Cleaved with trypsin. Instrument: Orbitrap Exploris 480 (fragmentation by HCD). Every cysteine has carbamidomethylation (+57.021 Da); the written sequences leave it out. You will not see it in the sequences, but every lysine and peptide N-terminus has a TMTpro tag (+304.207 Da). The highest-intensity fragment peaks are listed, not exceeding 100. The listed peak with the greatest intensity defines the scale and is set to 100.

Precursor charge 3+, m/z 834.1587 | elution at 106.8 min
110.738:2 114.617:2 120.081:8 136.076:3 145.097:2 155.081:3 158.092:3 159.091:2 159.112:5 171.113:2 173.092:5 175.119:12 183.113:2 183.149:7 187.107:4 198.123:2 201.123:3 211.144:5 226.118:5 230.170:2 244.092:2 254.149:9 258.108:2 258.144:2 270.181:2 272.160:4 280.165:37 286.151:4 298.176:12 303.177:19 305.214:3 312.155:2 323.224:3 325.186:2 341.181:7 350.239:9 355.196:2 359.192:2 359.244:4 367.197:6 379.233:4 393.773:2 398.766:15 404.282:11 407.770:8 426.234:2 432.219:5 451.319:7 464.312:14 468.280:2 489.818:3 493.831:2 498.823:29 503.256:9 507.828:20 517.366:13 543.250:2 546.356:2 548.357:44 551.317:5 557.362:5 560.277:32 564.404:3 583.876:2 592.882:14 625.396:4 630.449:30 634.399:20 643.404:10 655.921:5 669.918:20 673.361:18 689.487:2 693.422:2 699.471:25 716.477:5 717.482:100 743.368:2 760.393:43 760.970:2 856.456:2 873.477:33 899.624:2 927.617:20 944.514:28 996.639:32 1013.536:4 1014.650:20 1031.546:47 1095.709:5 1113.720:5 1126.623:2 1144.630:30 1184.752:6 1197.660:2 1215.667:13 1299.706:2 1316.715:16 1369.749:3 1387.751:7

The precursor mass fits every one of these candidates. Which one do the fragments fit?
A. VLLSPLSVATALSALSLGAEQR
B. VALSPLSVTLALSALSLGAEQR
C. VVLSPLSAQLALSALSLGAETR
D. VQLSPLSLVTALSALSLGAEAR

A = VLLSPLSVATALSALSLGAEQR.

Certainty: 0.99
Explained peaks: 717.482 = b4, 1031.546 = y10, 760.393 = y7, 280.165 = internal LSP-18, 873.477 = y8, 996.639 = b7-18, 560.277 = y5, 630.449 = b3, 1144.630 = y11, 944.514 = y9, 699.471 = b4-18, 927.617 = b6, 1014.650 = b7, 303.177 = y2, 673.361 = y6, 1316.715 = y13, 1215.667 = y12, 517.366 = b2, 175.119 = y1, 298.176 = internal LSP, 404.282 = b1, 254.149 = internal VAT-18, 503.256 = y4, 1387.751 = y14, 183.149 = internal PL-28, 1184.752 = b9, 173.092 = internal AT, 432.219 = y3, 211.144 = internal PL, 1095.709 = b8-18, 159.112 = internal SV-28, 1113.720 = b8, 187.107 = internal SV, 286.151 = y2-17, 272.160 = internal VAT, 1013.536 = y10-18, 305.214 = whole tag, 201.123 = internal LS, 155.081 = internal AT-18, 1369.749 = y14-18, 158.092 = y1-17, 258.144 = internal SVA, 468.280 = internal PLSVA, 359.192 = internal SVAT, 145.097 = internal AT-28, 543.250 = y5-17, 183.113 = internal LS-18, 743.368 = y7-17, 258.108 = internal EQ, 171.113 = internal VA, 899.624 = a6, 1126.623 = y11-18, 1197.660 = y12-18, 856.456 = y8-17, 689.487 = a4